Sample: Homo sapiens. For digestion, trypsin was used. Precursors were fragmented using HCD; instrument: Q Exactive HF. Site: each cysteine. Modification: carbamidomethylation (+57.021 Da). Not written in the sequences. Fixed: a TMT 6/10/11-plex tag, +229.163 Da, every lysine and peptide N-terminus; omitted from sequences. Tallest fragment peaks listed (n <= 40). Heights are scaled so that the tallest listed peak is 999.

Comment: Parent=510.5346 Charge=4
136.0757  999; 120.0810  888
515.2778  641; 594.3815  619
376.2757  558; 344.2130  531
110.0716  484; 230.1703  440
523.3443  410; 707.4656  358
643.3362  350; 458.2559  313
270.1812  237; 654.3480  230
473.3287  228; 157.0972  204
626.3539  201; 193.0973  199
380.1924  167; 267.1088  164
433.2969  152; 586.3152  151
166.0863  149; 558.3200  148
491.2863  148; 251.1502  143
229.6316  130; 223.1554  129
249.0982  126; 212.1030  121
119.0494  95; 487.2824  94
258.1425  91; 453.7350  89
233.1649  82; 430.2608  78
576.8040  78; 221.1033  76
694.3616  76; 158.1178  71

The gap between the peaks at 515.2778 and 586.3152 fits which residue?
Gap: 71.0374 | Match: alanine (A) | Residue mass: 71.0371

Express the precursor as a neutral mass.
Take the m/z, subtract 1.00728, multiply what remains by 4, and you get 2038.109 Da.

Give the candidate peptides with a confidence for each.
NNGAGYFLEHLAFK - firm

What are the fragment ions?
H immonium	110.0716
F immonium	120.0810
Y immonium	136.0757
int HL-CO	223.1554
cleaved tag	230.1703
int EH-H2O	249.0982
int HL	251.1502
int EH	267.1088
b(1)+	344.2130
y(1)+	376.2757
int LEH	380.1924
a(2)+	430.2608
b(2)+	458.2559
y(6)++	487.2824
b(3)+	515.2778
y(2)+	523.3443
a(4)+	558.3200
b(4)+	586.3152
y(3)+	594.3815
b(5)+	643.3362
y(4)+	707.4656